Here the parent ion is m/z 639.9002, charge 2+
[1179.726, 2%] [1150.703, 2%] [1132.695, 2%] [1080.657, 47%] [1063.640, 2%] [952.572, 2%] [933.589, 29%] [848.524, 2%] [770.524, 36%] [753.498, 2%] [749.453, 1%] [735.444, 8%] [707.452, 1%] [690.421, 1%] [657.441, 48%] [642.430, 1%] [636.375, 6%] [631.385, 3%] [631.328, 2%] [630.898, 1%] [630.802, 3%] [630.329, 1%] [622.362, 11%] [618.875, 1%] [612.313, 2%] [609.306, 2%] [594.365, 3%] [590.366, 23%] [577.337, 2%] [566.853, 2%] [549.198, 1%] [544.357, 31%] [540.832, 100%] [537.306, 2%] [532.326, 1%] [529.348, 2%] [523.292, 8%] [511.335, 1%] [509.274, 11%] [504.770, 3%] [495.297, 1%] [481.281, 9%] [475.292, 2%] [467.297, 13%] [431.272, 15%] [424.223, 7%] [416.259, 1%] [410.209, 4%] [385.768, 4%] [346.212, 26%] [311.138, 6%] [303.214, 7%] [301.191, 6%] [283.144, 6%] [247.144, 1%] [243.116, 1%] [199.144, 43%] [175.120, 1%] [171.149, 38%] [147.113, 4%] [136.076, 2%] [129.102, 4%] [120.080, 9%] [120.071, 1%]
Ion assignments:
* 540.832 = y8++
* 657.441 = y5+
* 1080.657 = y8+
* 199.144 = b2+
* 171.149 = a2+
* 770.524 = y6+
* 544.357 = y4+
* 933.589 = y7+
* 346.212 = b3+
* 590.366 = y9++
* 431.272 = y3+
* 467.297 = y7++
* 509.274 = b4+
* 622.362 = b5+
* 481.281 = a4+
* 120.080 = imm. F
* 523.292 = internal VFYL
* 735.444 = b6+
* 303.214 = y2+
* 424.223 = internal FYL
* 311.138 = internal FY
* 283.144 = internal FY-CO
* 410.209 = internal VFY
* 385.768 = y6++
* 129.102 = y1-H2O+
* 147.113 = y1+
* 594.365 = a5+
* 631.385 = p-NH3++
* 537.306 = internal FYLL
* 1132.695 = b9+
* 1063.640 = y8-NH3+
* 566.853 = b9++
* 848.524 = b7+
* 136.076 = imm. Y
* 1179.726 = y9+
* 753.498 = y6-NH3+
* 630.898 = p-H2O++
* 247.144 = internal VF
* 707.452 = a6+
* 511.335 = internal LIQR
Putative peptide: VVFYLLIQRK, 99%
PTMs: none | Molecular formula: C63H103N15O13 | Monoisotopic mass: 1277.7860 Da | Intensity explained: 92% | Cleavages seen: 9 of 9 | Measured neutral mass: 1277.786 Da

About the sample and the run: Frag. method: HCD. No biological sample was used; the peptides were synthesised.